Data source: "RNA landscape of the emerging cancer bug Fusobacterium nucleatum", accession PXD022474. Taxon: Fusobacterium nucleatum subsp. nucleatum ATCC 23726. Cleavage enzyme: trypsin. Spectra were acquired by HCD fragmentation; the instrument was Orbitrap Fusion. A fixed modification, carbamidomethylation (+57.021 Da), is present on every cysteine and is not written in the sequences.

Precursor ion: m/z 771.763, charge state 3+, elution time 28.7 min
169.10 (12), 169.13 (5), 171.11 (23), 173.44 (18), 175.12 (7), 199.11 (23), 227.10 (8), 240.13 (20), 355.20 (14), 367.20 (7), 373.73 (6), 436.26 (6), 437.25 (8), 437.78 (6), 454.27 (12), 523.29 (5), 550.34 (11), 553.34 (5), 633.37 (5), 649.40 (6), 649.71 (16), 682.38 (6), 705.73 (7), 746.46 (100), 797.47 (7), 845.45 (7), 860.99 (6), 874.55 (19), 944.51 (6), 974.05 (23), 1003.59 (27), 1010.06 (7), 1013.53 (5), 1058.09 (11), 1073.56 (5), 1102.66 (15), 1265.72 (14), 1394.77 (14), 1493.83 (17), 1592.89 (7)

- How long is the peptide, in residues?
  The peptide has 20 residues.

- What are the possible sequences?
  #1 PTPAPEKVVEYVEKPVIVYR (confidence 90%)

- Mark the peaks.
  int(PA) at 169.10, a2 at 171.11, y1 at 175.12, b2 at 199.11, int(PE) at 227.10, int(PEK) at 355.20, b4 at 367.20, y6++ at 373.73, y3 at 437.25, y7++ at 437.78, int(PEKV) at 454.27, int(PAPEK) at 523.29, y4 at 550.34, int(PEKVV) at 553.34, y10++ at 633.37, y5 at 649.40, int(PEKVVE) at 682.38, y18+++ at 705.73, y6 at 746.46, y14++ at 860.99, y7 at 874.55, y16++ at 974.05, y8 at 1003.59, y18++ at 1058.09, y9 at 1102.66, y10 at 1265.72, y11 at 1394.77, y12 at 1493.83, y13 at 1592.89